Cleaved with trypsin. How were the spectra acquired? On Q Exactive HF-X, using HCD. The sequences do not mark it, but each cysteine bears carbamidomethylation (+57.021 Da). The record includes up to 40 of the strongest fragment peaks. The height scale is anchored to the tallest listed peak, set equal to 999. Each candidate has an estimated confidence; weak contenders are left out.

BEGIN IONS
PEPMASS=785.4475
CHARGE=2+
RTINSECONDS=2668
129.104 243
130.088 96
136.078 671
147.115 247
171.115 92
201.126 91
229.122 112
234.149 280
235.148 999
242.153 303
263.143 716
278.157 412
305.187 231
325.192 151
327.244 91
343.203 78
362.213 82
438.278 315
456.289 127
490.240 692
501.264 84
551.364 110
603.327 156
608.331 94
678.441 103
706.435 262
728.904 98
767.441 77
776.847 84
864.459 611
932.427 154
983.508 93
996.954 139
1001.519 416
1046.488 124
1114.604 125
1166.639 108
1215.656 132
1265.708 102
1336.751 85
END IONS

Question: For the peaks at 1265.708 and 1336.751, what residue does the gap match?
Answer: Subtraction gives 71.043, which matches the residue mass of alanine (A) (71.037).

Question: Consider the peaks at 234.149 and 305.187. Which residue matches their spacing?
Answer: The gap amounts to 71.038; the matching residue is alanine (A) at residue mass 71.037.

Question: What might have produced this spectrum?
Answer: IGALTIHPEAYVASK (0.99)

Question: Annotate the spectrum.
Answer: y1-H2O (129.10), y1-NH3 (130.09), Imm-Y (136.08), y1 (147.12), b2 (171.12), y2 (234.15), int(YV-CO) (235.15), b3 (242.15), int(YV) (263.14), y3 (305.19), int(GALT) (343.20), b5-H2O (438.28), b5 (456.29), y9^2 (501.26), b6-H2O (551.36), y11^2 (608.33), a7 (678.44), b7 (706.44), y14^2 (728.90), y8 (864.46), y9-H2O (983.51), y9 (1001.52), y10 (1114.60), b11 (1166.64), y11 (1215.66), b12 (1265.71), b13 (1336.75)

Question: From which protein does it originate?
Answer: Transcriptional regulatory protein WalR (walR, A0A1D2KJT5, Brochothrix thermosphacta), residues 138 to 152.